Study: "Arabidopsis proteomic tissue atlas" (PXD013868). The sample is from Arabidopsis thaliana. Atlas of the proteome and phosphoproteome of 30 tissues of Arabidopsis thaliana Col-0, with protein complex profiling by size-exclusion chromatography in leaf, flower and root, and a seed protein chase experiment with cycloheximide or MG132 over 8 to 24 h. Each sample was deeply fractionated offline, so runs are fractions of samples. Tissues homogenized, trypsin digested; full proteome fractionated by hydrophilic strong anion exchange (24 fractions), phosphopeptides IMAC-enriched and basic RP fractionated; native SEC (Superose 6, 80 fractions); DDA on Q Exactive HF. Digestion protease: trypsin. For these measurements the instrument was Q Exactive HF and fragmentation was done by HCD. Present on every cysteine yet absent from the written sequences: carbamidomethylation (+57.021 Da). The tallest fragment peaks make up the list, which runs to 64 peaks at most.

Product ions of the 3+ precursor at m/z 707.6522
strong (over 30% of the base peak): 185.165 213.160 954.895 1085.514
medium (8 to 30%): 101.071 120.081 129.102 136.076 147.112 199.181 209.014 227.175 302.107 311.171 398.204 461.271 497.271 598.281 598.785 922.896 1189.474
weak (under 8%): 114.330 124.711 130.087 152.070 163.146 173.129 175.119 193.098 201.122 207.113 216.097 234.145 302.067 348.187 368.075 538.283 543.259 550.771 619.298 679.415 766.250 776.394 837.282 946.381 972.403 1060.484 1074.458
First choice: IVSGSEDNCVHM(ox)WELNSK, high, 90%
Elemental formula: C88H137N25O32S2 | Theoretical neutral mass: 2119.9303 Da | Share of listed intensity explained: 45% | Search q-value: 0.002 | Observed mass: 2119.935 Da | Order not shown by the fragments: I1-V2, S3-V10, H11-M12, W13-E14
Fragment assignments: 147.11 y1, 234.15 y2, 348.19 y3, 461.27 y4, 776.39 y6, 1060.48 y8, 954.90 y16(2+), 213.16 b2, 129.10 y1-18, 130.09 y1-17, 922.90 y16-64(2+), 946.38 y16-17(2+), 185.17 a2, 543.26 internal WELN